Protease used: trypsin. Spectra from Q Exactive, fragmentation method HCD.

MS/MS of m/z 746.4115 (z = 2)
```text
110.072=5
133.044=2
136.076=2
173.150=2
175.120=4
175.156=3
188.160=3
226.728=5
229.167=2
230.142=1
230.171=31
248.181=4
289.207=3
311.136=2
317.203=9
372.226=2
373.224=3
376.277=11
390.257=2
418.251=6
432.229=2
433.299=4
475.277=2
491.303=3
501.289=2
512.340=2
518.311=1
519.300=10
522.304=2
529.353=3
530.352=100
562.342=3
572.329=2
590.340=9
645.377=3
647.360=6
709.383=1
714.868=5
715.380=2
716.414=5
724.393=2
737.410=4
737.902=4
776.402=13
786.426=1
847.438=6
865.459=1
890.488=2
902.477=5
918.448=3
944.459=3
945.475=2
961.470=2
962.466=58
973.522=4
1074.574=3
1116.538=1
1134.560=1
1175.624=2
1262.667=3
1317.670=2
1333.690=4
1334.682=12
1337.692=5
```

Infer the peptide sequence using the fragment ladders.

The 2+ precursor at m/z 746.4115 corresponds to a neutral mass of 1490.808 Da.

Reading the y ions from the C-terminus, with water plus a proton (19.018) as the start:
y1 376.277: +357.259 = K(+229.16)
y2 433.299: +57.022 = G
y3 530.352: +97.053 = P
y4 645.377: +115.025 = D
y5 716.414: +71.037 = A
y ion 902.477: +186.063 = a mass that would fit W, or A + D, or E + G
y ion 973.522: +71.045 = A
y ion 1074.574: +101.052 = T
y ion 1175.624: +101.050 = T
Last y ion to whole peptide (MH+): 316.19 = S with the terminal +229.16

b series, read from the N-terminus, starting from a proton (1.007):
b1 317.203: +316.196 = S with the terminal +229.16
b2 418.251: +101.048 = T
b3 519.300: +101.049 = T
b4 590.340: +71.040 = A
b5 647.360: +57.020 = G
b6 776.402: +129.042 = E
b7 847.438: +71.036 = A
b8 962.466: +115.028 = D
b10 1116.538: +154.072 = a mass that would fit G + P
Subtract the last b ion from the whole peptide (MH+, less water): 357.27 = K(+229.16)

This spectrum was matched to [+229.1629]-STTAGEADPGK[+229.1629], which has a computed mass of 1490.798 Da.

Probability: 99%
Peak annotations:
y(1): 376.277
y(2): 433.299
y(3): 530.352
y(4): 645.377
y(5): 716.414
y(7): 902.477
y(8): 973.522
y(9): 1074.574
y(10): 1175.624
b(1): 317.203
b(2): 418.251
b(3): 519.300
b(4): 590.340
b(5): 647.360
b(6): 776.402
b(7): 847.438
b(8): 962.466
b(10): 1116.538
y(3)-H2O: 512.340
b(3)-H2O: 501.289
b(4)-H2O: 572.329
b(8)-H2O: 944.459
a(1): 289.207
a(2): 390.257
a(3): 491.303
a(4): 562.342
prec-H2O++: 737.410
prec-NH3++: 737.902
whole tag: 230.171
b(8)-H2O isotope: 945.475